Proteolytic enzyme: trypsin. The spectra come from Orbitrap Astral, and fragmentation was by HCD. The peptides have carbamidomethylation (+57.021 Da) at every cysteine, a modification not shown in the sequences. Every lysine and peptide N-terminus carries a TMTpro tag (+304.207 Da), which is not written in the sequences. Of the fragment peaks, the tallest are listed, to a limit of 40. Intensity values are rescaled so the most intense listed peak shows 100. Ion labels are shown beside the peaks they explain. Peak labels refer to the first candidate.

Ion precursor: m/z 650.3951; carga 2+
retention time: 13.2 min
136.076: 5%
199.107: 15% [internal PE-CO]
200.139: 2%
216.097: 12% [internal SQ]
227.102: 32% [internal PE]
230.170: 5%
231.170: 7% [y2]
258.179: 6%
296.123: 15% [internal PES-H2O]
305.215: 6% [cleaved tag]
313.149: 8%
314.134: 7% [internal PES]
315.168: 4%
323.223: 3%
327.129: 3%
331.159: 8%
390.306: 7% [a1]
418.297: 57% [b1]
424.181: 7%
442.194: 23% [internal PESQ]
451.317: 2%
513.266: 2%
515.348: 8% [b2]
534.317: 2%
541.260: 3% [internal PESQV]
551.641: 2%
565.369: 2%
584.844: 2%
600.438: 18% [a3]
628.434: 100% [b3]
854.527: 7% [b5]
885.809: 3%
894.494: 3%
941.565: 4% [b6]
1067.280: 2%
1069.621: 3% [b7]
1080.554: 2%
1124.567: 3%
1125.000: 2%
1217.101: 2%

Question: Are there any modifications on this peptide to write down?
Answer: No, none.

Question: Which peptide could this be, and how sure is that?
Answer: LPIPESQVI (high, 99%)